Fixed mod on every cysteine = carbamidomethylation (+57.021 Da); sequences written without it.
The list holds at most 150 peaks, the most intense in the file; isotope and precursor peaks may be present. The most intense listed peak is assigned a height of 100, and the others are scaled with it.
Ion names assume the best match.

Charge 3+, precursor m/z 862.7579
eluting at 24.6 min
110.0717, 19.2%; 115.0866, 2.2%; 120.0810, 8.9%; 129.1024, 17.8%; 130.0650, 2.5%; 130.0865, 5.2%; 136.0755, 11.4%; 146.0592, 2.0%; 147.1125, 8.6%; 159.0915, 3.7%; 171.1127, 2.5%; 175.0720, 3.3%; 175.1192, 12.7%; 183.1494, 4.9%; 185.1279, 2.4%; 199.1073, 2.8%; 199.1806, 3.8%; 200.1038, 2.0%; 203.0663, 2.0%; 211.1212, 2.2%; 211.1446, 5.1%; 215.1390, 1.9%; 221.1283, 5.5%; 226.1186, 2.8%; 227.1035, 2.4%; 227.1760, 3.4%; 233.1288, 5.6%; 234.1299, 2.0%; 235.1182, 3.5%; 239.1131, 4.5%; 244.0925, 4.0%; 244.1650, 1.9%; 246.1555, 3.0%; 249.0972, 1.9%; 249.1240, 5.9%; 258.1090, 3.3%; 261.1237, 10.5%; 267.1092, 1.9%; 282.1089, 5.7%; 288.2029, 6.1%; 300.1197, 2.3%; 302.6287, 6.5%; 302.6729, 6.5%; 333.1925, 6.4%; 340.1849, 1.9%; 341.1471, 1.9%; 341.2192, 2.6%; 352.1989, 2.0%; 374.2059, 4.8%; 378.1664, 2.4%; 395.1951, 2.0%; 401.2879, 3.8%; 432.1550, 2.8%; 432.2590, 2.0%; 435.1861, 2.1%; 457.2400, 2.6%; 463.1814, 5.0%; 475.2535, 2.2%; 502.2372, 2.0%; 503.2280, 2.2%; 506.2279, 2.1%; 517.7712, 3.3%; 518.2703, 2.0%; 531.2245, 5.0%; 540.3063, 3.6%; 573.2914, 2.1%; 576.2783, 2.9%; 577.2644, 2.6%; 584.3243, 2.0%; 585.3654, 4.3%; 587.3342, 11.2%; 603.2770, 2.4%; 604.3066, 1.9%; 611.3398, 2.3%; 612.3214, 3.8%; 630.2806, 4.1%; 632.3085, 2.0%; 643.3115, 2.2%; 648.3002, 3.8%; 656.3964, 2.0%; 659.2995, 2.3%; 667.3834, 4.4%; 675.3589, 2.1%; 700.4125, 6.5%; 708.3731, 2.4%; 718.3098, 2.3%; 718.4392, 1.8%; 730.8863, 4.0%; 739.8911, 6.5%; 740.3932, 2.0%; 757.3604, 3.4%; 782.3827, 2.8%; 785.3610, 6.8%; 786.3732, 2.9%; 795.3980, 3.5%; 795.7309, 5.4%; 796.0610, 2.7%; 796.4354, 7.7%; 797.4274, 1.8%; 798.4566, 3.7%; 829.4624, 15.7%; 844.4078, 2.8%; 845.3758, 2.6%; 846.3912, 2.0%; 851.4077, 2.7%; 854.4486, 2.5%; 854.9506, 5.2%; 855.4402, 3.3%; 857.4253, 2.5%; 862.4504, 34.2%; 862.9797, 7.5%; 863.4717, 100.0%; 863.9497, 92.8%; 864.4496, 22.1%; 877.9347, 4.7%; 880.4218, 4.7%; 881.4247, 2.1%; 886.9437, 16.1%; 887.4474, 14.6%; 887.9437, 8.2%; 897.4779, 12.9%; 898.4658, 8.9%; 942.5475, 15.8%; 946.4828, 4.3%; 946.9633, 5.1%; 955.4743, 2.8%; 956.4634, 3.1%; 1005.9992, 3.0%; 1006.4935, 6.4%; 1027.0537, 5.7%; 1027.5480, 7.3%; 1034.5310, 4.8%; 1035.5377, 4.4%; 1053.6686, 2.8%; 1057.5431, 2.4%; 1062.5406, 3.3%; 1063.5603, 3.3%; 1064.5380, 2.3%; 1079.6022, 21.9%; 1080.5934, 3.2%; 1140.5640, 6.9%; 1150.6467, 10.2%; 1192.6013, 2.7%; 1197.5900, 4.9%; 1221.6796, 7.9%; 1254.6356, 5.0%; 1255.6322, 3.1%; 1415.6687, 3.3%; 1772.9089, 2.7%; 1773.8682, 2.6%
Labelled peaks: 175.1192 = y1 +R | 288.2029 = y2 +L | 401.2879 = y3 +L | 667.3834 = y5 +HE | 796.4354 = y6 +E | 897.4779 = y7 +T | 1034.5310 = y8 +H | 517.7712 = y8(2+) | 1197.5900 = y9 +Y | 1415.6687 = y11 +SM | 1772.9089 = y14 +PIF | 886.9437 = y14(2+) | 955.4743 = y15(2+) +H | 1005.9992 = y16(2+) +T | 1062.5406 = y17(2+) +L | 1192.6013 = y19(2+) +PY | 795.3980 = y19(3+) | 203.0663 = b2 +N[+0.9840]S | 300.1197 = b3 +P | 463.1814 = b4 +Y | 845.3758 = b14(2+) | 877.9347 = y14-18(2+) | 946.4828 = y15-18(2+) | 946.9633 = y15-17(2+) | 282.1089 = b3-18 | 659.2995 = b6-18 | 1006.4935 = b9-18 | 175.0720 = a2 | 435.1861 = a4 | 352.1989 = internal LTH | 374.2059 = internal PYL | 475.2535 = internal PYLT | 110.0717 = imm(H) | 120.0810 = imm(F) | 136.0755 = imm(Y) | 518.2703 = y8(2+) M+1 | 795.7309 = y19(3+) M+1 | 796.0610 = y19(3+) M+2 | 887.4474 = y14(2+) M+1 | 887.9437 = y14(2+) M+2 | 1035.5377 = y8 M+1
Candidate: N[+0.9840]SPYLTHPIFSMYHTEHELLR (confidence 0.95)
Mods: deamidation on N1 | Elemental formula: C118H172N30O34S | Monoisotopic mass: 2585.2373 Da | Error: +5.6 ppm | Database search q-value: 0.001 | Protein match: Glycine cleavage system P protein (LOC100845191, I1HQW3) | Residues whose order the peaks leave open: N1-S2, P8-F10, S11-M12, H17-E18

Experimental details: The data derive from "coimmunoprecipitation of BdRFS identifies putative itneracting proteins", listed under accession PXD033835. Species: Brachypodium distachyon. Conditions of this sample: material: leaf; health: healthy; extract: co-immunoprecipitation eluate, in-gel trypsin digest. For digestion, trypsin was used. Run on Q Exactive HF, fragmented with HCD.